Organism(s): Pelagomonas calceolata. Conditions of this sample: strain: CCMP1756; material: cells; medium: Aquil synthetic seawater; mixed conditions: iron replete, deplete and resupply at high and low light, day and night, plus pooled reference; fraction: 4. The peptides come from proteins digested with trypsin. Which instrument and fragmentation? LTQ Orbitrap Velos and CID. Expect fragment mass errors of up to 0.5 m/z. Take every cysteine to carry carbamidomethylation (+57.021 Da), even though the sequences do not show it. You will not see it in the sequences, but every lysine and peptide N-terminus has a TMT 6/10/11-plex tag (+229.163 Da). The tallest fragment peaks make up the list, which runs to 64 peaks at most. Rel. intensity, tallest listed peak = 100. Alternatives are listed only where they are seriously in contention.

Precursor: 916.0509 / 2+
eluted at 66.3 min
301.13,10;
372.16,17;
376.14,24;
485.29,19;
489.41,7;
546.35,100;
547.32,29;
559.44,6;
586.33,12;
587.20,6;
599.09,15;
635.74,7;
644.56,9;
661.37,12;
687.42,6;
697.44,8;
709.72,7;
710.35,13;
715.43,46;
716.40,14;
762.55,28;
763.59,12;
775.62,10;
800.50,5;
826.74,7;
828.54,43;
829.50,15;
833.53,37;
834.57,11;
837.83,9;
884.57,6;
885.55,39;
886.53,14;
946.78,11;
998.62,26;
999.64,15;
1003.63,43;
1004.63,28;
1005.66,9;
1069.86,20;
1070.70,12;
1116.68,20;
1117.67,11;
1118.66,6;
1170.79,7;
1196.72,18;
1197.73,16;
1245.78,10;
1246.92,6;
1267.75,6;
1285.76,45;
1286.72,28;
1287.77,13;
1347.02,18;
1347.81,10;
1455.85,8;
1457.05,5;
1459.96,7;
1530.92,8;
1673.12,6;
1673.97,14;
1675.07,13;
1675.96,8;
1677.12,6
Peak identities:
y2 +LK: 489.41
y3 +G: 546.35
y4 +D: 661.37
y5 +T: 762.55
y6 +A: 833.53
y7 +L: 946.78
y8 +G: 1003.63
y9 +L: 1116.68
y10 +E: 1245.78
y12 +LT: 1459.96
y13 +A: 1530.92
b1 +A: 301.13
b2 +A: 372.16
b3 +L: 485.29
b4 +T: 586.33
b5 +E: 715.43
b6 +L: 828.54
b7 +G: 885.55
b8 +L: 998.62
b10 +AT: 1170.79
b11 +D: 1285.76
b13 +GL: 1455.85
b5-18: 697.44
b11-18: 1267.75
a5: 687.42
a6: 800.50
y3 iso1: 547.32
b4 iso1: 587.20
b5 iso1: 716.40
y5 iso1: 763.59
b6 iso1: 829.50
y6 iso1: 834.57
b7 iso1: 886.53
b8 iso1: 999.64
y8 iso1: 1004.63
y9 iso1: 1117.67
y10 iso1: 1246.92
b11 iso1: 1286.72
Call: AALTELGLATDGLK
Confidence in the match: 99%
Calculated monoisotopic mass: 1830.0868 Da
Precursor error: +0.2 ppm
Explained intensity: 73%
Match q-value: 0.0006
Order taken from the database: none